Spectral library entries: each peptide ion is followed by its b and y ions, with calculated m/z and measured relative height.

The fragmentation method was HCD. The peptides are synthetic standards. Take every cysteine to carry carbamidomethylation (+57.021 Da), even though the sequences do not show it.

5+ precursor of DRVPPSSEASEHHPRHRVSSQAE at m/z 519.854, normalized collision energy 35
(148.060,43) y1
(219.098,10) y2
(234.632,8) b4++
(272.135,15) b2
(283.158,4) b5++
(326.674,4) b6++
(370.190,1) b7++
(371.204,100) b3
(434.712,2) b8++
(468.257,8) b4
(480.912,2) y12+++
(552.937,3) y14+++
(576.616,12) y15+++
(583.805,19) y10++
(619.630,6) y16+++
(648.640,13) y17+++
(652.341,16) b6
(659.325,2) b17+++
(677.651,13) y18+++
(710.002,6) y19+++
(720.864,9) y12++
(721.358,9) b19+++
(739.373,4) b7
(785.385,3) y13++
(793.055,9) b21+++
(828.901,10) y14++
(864.420,12) y15++
(868.416,2) b8
(928.941,4) y16++

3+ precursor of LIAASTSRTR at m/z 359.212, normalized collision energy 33
(175.119,61) y1
(227.175,5) b2
(276.167,6) y2
(310.677,3) y5++
(354.193,6) y6++
(389.712,19) y7++
(425.230,100) y8++
(481.773,15) y9++
(519.300,5) y4
(620.347,3) y5
(707.379,5) y6
(778.417,3) y7

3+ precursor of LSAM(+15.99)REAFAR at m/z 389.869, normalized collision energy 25
(175.119,2) y1
(201.123,4) b2
(375.206,1) y6++
(393.224,2) y3
(448.724,4) y7++
(464.262,2) y4
(484.243,36) y8++
(527.759,100) y9++

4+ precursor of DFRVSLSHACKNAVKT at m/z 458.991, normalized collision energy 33
(120.066,87) y1
(210.106,9) b3++
(248.160,100) y2
(263.103,5) b2
(266.658,5) y5++
(303.156,22) b5++
(343.515,19) y9+++
(347.229,31) y3
(359.698,4) b6++
(372.526,11) y10+++
(410.721,11) y7++
(418.266,58) y4
(419.204,47) b3
(434.552,12) b11+++
(446.239,35) y8++
(471.743,52) b8++
(472.254,27) y13+++
(472.566,23) b12+++
(496.246,21) b13+++
(507.262,40) b9++
(514.769,32) y9++
(518.272,30) b4
(524.288,12) y14+++
(529.268,13) b14+++
(532.309,27) y5
(558.285,36) y10++
(571.967,16) b15+++
(587.277,64) b10++
(605.304,95) b5
(614.827,12) y11++
(651.325,41) b11++
(658.343,15) y12++
(660.404,11) y6
(708.346,16) b12++
(718.388,54) b6
(743.865,27) b13++
(793.399,20) b14++
(805.420,67) b7
(820.435,6) y7
(891.472,14) y8
(942.479,11) b8
(1013.516,10) b9

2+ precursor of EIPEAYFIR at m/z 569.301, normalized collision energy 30
(175.119,3) y1
(243.134,5) b2
(288.203,1) y2
(435.271,5) y3
(448.237,100) y7++
(598.335,9) y4
(669.372,31) y5
(798.414,18) y6
(895.467,47) y7

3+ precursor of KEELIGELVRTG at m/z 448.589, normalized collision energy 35
(177.087,5) y2
(216.632,2) y4++
(258.145,16) b2
(273.174,9) y5++
(333.188,37) y3
(387.187,12) b3
(432.257,100) y4
(500.271,56) b4
(545.341,75) y5
(613.356,11) b5
(670.377,10) b6
(674.383,13) y6
(731.405,50) y7
(799.420,11) b7

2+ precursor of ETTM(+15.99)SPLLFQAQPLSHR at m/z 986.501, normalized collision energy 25
(175.119,19) y1
(312.178,15) y2
(399.210,8) y3
(566.213,8) b5
(609.347,100) y5
(703.899,39) y12++
(737.405,25) y6
(747.415,12) y13++
(776.349,5) b7
(808.442,35) y7
(820.932,27) y14++
(871.456,37) y15++
(889.434,9) b8
(921.980,16) y16++
(936.501,47) y8
(1036.502,13) b9
(1083.569,75) y9
(1196.653,32) y10
(1363.656,8) b12
(1406.790,84) y12
(1493.822,23) y13

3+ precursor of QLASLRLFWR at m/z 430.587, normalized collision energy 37
(175.119,38) y1
(361.198,14) y2
(389.230,6) y5++
(445.772,15) y6++
(489.288,53) y7++
(508.267,24) y3
(524.806,100) y8++
(558.322,1) b9++
(581.348,14) y9++
(621.351,35) y4

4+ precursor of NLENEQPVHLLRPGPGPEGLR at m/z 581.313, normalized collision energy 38
(175.119,10) y1
(228.134,7) b2
(345.224,9) y3
(357.177,3) b3
(363.201,1) y7++
(440.238,2) y9++
(466.937,16) y13+++
(499.960,1) y14+++
(518.288,4) y10++
(532.311,9) y15+++
(571.320,2) y5
(574.830,16) y11++
(628.341,2) y6
(631.372,27) y12++
(699.902,43) y13++
(725.394,3) y7
(749.436,14) y14++
(782.416,2) y8
(797.962,100) y15++
(861.992,9) y16++
(879.468,17) y9
(926.513,5) y17++
(983.534,1) y18++
(989.511,2) b18++

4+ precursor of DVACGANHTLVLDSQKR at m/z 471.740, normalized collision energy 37
(175.119,61) y1
(215.103,58) b2
(259.656,19) y4++
(286.140,6) b3
(303.214,13) y2
(317.169,7) y5++
(373.711,11) y6++
(423.246,7) y7++
(431.272,10) y3
(446.170,5) b4
(480.264,3) y13+++
(518.305,100) y4
(530.311,3) y9++
(533.607,3) y14+++
(598.841,12) y10++
(633.331,99) y5
(655.862,4) y11++
(691.381,3) y12++
(719.892,17) y13++
(746.416,97) y6
(799.907,4) y14++
(845.484,59) y7
(958.568,49) y8
(1059.616,38) y9
(1196.675,4) y10

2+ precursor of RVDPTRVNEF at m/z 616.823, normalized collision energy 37
(166.086,9) y1
(256.177,4) b2
(285.156,2) b5++
(363.206,5) b6++
(371.204,94) b3
(469.762,3) b8++
(534.283,6) b9++
(569.304,5) b5
(664.341,4) y5
(765.389,2) y6
(862.442,100) y7
(977.469,5) y8
(1076.537,4) y9

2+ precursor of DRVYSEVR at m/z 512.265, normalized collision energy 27
(175.119,14) y1
(272.135,5) b2
(274.187,77) y2
(454.751,100) y7++
(490.262,5) y4
(534.267,2) b4
(621.299,2) b5
(653.325,9) y5
(750.342,59) b6
(752.394,10) y6
(849.410,10) b7

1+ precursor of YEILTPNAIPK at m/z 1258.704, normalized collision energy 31
(147.113,5) y1
(244.166,37) y2
(293.113,47) b2
(357.250,8) y3
(406.197,52) b3
(519.281,12) b4
(620.329,32) b5
(639.382,100) y6
(740.430,18) y7
(853.514,11) y8
(902.462,47) b8
(1015.546,17) b9